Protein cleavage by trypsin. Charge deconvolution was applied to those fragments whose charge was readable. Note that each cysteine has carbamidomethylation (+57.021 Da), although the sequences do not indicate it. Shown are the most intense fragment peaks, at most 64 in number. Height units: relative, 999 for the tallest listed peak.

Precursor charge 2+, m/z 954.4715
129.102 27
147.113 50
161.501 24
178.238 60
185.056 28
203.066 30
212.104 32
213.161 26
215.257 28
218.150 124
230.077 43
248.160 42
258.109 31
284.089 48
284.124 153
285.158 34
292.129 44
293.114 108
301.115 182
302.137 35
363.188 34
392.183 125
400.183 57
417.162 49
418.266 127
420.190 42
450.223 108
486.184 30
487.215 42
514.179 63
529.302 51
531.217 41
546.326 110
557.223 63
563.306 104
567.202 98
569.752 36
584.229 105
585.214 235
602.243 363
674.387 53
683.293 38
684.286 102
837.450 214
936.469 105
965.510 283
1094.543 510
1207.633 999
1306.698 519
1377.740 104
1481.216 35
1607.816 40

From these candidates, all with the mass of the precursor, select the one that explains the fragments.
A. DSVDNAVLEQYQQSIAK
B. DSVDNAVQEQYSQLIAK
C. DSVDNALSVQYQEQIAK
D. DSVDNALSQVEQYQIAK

Option: A; peptide: DSVDNAVLEQYQQSIAK.

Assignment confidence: high, 99%
Peak identities:
  147.113 y1
  218.150 y2
  418.266 y4
  546.326 y5
  674.387 y6
  837.450 y7
  965.510 y8
  1094.543 y9
  1207.633 y10
  1306.698 y11
  1377.740 y12
  203.066 b2
  302.137 b3
  417.162 b4
  602.243 b6
  129.102 y1-H2O
  529.302 y5-NH3
  185.056 b2-H2O
  284.124 b3-H2O
  514.179 b5-NH3
  584.229 b6-H2O
  585.214 b6-NH3
  684.286 b7-NH3
  213.161 int(VL)
  230.077 int(DN)
  258.109 int(EQ)
  285.158 int(NAV)
  292.129 int(QY)
  301.115 int(DNA)
  400.183 int(VDNA)
  420.190 int(QYQ)